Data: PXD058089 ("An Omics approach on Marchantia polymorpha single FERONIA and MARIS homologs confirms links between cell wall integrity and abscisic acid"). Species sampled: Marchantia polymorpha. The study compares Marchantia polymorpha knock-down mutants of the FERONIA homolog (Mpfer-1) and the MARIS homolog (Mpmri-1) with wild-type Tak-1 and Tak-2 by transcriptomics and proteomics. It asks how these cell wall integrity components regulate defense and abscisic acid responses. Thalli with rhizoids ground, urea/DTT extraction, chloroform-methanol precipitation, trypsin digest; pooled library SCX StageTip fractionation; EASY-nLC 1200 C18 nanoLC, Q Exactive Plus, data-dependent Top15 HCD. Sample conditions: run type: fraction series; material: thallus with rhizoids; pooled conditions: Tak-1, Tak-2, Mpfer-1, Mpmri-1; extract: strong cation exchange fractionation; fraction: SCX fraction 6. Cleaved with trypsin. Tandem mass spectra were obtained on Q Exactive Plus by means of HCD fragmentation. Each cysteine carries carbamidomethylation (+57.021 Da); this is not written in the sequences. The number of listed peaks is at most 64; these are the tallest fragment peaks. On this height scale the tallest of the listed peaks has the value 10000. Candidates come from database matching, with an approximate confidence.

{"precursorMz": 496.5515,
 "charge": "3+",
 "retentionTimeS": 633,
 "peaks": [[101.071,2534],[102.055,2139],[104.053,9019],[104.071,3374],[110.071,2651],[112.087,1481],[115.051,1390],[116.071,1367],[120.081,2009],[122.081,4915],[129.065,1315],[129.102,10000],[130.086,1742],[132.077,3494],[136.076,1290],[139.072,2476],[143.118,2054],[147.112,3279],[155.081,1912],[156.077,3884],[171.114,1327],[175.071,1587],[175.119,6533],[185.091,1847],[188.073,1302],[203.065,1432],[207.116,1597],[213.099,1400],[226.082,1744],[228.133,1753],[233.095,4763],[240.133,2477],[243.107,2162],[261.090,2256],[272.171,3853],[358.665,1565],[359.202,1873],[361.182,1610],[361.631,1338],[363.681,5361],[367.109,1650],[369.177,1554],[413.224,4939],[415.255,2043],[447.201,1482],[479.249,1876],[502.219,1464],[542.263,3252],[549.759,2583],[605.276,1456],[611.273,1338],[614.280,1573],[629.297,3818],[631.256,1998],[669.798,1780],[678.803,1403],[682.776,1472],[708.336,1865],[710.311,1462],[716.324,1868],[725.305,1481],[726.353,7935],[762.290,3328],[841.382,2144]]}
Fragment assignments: 175.119 y1, 413.224 y3, 207.116 y3^2, 542.263 y4, 629.297 y5, 726.353 y6, 363.681 y6^2, 841.382 y7, 549.759 y9^2, 614.280 y10^2, 678.803 y11^2, 261.090 b2, 762.290 b6, 708.336 y6-H2O, 605.276 y10-H2O^2, 669.798 y11-H2O^2, 233.095 a2, 185.091 int(PS), 102.055 imm(E), 104.053 imm(M), 110.071 imm(H), 112.087 imm(R-NH3)
Proposed sequence: MEEKEDPSETHR
Confidence: very strong
Modifications: none; Elemental formula: C59H94N18O25S; Calculated mass: 1486.6358 Da; Intensity explained: 44%; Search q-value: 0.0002; Precursor neutral mass: 1486.633 Da